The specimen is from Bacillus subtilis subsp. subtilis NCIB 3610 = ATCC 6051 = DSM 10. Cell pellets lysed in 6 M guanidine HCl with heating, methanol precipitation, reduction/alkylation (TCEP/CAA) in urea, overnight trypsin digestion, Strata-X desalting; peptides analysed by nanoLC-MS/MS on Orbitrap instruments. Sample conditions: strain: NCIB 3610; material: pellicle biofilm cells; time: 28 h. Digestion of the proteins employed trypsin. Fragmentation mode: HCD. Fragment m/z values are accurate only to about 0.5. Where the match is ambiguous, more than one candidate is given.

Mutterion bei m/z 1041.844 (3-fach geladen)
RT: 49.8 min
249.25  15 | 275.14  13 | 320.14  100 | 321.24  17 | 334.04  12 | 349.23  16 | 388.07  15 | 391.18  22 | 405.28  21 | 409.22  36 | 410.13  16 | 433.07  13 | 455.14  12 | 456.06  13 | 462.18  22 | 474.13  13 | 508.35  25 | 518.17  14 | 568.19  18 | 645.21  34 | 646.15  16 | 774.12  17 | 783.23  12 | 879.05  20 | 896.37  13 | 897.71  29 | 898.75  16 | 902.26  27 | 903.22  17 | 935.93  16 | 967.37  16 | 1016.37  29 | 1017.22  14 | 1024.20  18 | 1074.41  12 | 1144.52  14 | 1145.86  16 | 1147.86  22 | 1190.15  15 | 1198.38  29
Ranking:
- VGYLGPAATFTHLAVSSC[Carbamidomethyl]FQNGAEHVAYR: very strong
Theoretical neutral mass: 3122.5032 Da
Matched intensity: 54%
Bonds covered: 12 of 28
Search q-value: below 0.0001
From protein: Prephenate dehydratase (pheA, P21203)
Position in protein: 3-31
Neutral mass: 3122.510 Da
Stretches of unproven order: V1-Y3, P6-T9, T11-F19, G22-A23, A27-R29
Identified fragments:
320.14: b3
391.18: y3-18
409.22: y3
433.07: b4
462.18: a5
508.35: y4
645.21: y5
646.15: y5 isotope
774.12: y6
879.05: y24^3
902.26: y8
903.22: y8 isotope
1016.37: y9
1017.22: y9 isotope
1074.41: y19^2
1144.52: y10
1147.86: y20^2